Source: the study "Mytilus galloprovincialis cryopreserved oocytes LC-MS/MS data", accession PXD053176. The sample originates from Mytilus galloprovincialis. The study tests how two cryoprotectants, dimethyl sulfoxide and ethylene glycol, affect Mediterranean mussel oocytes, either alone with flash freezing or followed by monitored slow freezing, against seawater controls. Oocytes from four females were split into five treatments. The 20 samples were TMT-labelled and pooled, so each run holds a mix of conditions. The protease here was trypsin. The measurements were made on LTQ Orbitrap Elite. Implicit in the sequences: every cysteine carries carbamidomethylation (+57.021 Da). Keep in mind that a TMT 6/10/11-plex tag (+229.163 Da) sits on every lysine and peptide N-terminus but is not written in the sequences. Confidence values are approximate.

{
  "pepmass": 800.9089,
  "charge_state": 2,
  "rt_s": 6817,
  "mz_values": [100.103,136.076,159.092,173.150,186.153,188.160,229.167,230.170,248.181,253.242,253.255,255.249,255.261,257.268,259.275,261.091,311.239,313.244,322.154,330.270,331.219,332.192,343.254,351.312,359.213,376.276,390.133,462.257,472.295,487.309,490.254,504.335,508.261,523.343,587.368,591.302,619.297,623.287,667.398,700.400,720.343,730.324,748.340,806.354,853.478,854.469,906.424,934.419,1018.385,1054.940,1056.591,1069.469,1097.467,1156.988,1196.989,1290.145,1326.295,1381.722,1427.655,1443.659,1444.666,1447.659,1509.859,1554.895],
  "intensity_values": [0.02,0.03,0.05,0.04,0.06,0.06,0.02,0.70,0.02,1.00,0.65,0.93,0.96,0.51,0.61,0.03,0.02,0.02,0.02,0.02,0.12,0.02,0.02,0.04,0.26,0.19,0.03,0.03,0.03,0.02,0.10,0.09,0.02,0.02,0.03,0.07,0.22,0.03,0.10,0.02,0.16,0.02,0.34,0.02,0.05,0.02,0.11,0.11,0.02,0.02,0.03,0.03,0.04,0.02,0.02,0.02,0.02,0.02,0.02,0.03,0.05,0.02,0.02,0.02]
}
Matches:
- EMEEWYQK - 0.99
Chemical formula: C67[13C]8H111N13[15N]2O21S
From protein: HMG box domain-containing protein (MGAL_10B092212A, A0A8B6GU25)
Location: 130-137
Peak annotations:
m/z 230.170: intact tag
m/z 748.340: b(4)+
m/z 359.213: b(1)+
m/z 619.297: b(3)+
m/z 376.276: y(1)+
m/z 720.343: a(4)+
m/z 331.219: a(1)+
m/z 934.419: b(5)+
m/z 906.424: a(5)+
m/z 490.254: b(2)+
m/z 667.398: y(3)+
m/z 504.335: y(2)+
m/z 591.302: a(3)+
m/z 853.478: y(4)+
m/z 159.092: imm. W
m/z 390.133: int. MEE
m/z 462.257: a(2)+
m/z 136.076: imm. Y
m/z 487.309: y(2)-NH3+
m/z 730.324: b(4)-H2O+